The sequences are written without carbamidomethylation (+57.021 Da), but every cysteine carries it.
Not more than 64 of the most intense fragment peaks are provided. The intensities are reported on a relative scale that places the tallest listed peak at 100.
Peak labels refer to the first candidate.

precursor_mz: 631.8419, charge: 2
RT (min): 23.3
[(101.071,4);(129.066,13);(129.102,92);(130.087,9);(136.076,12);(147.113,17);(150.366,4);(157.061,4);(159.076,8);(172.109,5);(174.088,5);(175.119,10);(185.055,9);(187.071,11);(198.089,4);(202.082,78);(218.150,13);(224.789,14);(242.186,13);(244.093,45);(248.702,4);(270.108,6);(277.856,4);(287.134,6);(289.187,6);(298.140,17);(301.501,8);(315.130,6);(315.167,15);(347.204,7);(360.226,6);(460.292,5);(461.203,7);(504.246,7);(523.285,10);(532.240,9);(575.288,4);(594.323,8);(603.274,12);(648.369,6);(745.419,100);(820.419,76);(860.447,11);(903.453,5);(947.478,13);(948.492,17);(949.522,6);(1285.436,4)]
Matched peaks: y1 at 147.113, y2 at 218.150, y3 at 289.187, y4 at 360.226, y5 at 523.285, y6 at 594.323, y8 at 820.419, b2 at 202.082, b3 at 315.167, b8 at 903.453, y1-H2O at 129.102, y1-NH3 at 130.087, b2-NH3 at 185.055, b3-NH3 at 298.140, a2 at 174.088, int(PEAY) at 461.203, int(PEAYA) at 532.240, int(PEAYAA) at 603.274, imm Y at 136.076
Plausible peptides:
  SNLKPEAYAAAK (99%)
Modifications: none
Formula: C56H91N15O18
Mass error: +2.1 ppm
Explained intensity: 54%
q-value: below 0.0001
Looks chimeric with: AGDASDPSTLTAR/2 at m/z 631.31, with b2 at 129.066, y1 at 175.119, b3 at 244.093, b4 at 315.130, y3 at 347.204, y6 at 648.369, y7 at 745.419, y8 at 860.447, y9 at 947.478

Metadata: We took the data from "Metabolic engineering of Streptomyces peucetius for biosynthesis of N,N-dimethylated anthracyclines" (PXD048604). In terms of species, the sample is from Streptomyces peucetius subsp. caesius. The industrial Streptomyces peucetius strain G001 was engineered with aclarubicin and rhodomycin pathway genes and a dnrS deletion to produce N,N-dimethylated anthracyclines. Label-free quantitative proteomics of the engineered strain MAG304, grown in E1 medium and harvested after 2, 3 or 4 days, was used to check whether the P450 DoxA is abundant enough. Digested with trypsin. The instrument in this experiment was Q Exactive HF; ions were fragmented by HCD.